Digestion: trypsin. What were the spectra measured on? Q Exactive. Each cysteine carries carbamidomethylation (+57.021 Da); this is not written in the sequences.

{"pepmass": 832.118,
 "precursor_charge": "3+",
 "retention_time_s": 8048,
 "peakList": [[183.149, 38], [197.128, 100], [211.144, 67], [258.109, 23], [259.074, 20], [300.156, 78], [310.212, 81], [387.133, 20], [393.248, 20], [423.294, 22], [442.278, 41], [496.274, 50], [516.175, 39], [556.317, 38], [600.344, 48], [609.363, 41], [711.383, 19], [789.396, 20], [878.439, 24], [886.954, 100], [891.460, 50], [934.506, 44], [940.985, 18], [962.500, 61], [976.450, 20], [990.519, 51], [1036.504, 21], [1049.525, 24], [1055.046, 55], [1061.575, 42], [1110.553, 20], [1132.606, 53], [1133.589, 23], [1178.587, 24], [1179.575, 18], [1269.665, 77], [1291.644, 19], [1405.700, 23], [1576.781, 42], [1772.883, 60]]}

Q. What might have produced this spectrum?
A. IPVIADLPVGNNLEDHLQYFVK
Confidence: firm

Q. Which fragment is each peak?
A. 886.954 (y15^2); 197.128 (y3^2); 310.212 (b3); 300.156 (int. IAD); 211.144 (b2); 1772.883 (y15); 496.274 (int. PVIAD); 934.506 (y7); 1576.781 (y13); 609.363 (b6); 183.149 (a2); 556.317 (y4); 1049.525 (y8); 1178.587 (y9); 878.439 (y15-17^2); 1133.589 (y20-18^2); 1405.700 (y11); 423.294 (b4); 393.248 (y3); 1291.644 (y10)
Further peaks fit a co-eluting peptide: EM[+15.9949]QEVETNLQEVVFDHLHAVAYQGTPLGR (4+, m/z 832.41): 442.278 (y4); 600.344 (y6); 891.460 (y8); 962.500 (y9); 1061.575 (y10); 1132.606 (y11); 1269.665 (y12)